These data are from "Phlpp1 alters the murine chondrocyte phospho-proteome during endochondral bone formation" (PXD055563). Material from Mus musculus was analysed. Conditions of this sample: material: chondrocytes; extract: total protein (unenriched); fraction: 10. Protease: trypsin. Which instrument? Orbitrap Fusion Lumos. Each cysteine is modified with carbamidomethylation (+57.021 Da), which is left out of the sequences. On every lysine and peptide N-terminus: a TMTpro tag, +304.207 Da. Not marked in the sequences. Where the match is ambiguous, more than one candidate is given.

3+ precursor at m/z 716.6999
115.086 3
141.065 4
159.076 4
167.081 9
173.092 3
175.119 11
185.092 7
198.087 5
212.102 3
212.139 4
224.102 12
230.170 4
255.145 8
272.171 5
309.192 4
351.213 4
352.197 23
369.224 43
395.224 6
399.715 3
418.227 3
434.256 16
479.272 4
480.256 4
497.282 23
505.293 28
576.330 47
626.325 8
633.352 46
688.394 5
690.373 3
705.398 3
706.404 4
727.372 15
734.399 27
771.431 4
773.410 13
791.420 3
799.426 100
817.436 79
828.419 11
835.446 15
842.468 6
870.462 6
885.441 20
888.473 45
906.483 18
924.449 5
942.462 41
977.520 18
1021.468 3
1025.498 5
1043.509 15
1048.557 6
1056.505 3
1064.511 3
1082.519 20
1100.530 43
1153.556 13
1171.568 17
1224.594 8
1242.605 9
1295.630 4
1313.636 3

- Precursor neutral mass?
  Neutral mass = 3 × (m/z − 1.00728) = 2147.078 Da.

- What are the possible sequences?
  EAAGTTAAAGTGGTTEQPPR
Confidence: very high

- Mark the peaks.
  y1 (175.119), y2 (272.171), y3 (369.224), y4 (497.282), y5 (626.325), y6 (727.372), y7 (828.419), y8 (885.441), y9 (942.462), y10 (1043.509), y11 (1100.530), y12 (1171.568), y13 (1242.605), y14 (1313.636), b1 (434.256), b2 (505.293), b3 (576.330), b4 (633.352), b5 (734.399), b6 (835.446), b7 (906.483), b8 (977.520), b9 (1048.557), y2-NH3 (255.145), y3-H2O (351.213), y3-NH3 (352.197), y4-H2O (479.272), y4-NH3 (480.256), y9-H2O (924.449), y10-H2O (1025.498), y11-H2O (1082.519), y12-H2O (1153.556), y13-H2O (1224.594), y14-H2O (1295.630), b6-H2O (817.436), b7-H2O (888.473), a5 (706.404), internal GT-H2O (141.065), internal GT (159.076), internal TA (173.092)